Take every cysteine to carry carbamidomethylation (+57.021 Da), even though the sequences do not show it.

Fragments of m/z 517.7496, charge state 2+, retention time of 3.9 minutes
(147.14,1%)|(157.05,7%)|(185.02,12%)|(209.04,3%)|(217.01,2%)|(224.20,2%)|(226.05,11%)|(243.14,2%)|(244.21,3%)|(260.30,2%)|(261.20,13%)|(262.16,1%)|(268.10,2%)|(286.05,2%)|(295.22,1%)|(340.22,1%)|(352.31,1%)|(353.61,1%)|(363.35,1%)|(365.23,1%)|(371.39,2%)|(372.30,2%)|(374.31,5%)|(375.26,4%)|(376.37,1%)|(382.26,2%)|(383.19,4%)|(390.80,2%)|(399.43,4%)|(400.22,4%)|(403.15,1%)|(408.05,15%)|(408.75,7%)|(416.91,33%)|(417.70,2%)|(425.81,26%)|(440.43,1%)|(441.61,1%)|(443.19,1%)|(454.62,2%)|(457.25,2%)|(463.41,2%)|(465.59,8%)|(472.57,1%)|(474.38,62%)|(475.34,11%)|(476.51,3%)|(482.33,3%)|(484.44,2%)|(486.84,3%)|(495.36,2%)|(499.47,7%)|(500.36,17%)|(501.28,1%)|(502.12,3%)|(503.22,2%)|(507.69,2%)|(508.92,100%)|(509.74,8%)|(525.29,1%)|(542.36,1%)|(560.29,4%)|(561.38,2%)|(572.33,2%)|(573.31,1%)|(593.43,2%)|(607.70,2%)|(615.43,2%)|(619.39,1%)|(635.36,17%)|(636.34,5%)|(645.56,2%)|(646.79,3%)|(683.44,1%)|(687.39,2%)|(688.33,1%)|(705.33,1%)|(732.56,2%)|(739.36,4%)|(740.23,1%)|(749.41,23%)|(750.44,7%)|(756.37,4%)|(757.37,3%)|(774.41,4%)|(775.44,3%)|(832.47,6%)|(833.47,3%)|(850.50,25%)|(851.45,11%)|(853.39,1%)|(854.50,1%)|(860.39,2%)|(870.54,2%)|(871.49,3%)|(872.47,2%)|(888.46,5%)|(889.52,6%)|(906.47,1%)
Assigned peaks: 157.05 a2; 185.02 b2; 244.21 y2-NH3; 261.20 y2; 374.31 y3; 382.26 b4-H2O; 383.19 b4-NH3; 400.22 b4; 416.91 y7-H2O++; 425.81 y7++; 474.38 y8++; 475.34 y4; 476.51 y4 isotope; 508.92 prec-H2O++; 560.29 b5; 561.38 b5 isotope; 635.36 y5; 636.34 y5 isotope; 749.41 y6; 750.44 y6 isotope; 756.37 b7-H2O; 774.41 b7; 832.47 y7-H2O; 850.50 y7; 851.45 y7 isotope; 871.49 b8-NH3; 872.47 b8-NH3 isotope; 888.46 b8
Peptide call: SPTNCTLNK
P(correct): 99%
Calculated mass: 1033.4862 Da
Precursor error: -1.5 ppm
Intensity explained: 67%
Backbone bonds with an ion: 8 of 8
Source protein: Uncharacterized protein (Tb11.03.0725, Q387L0)
Residues: 24-32
Residues whose order the peaks leave open: none

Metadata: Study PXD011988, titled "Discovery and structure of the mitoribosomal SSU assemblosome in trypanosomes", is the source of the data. The origin of the sample is Trypanosoma brucei brucei TREU927. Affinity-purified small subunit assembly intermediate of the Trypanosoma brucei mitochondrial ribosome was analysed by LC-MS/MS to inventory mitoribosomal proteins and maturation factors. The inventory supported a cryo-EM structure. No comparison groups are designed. Experimental condition: strain: TREU927; material: affinity-purified mitoribosomal small subunit assembly intermediate. The proteins had been digested by trypsin. Instrument of acquisition: LTQ Orbitrap Elite. The fragment scans are low resolution (about ±0.5 m/z).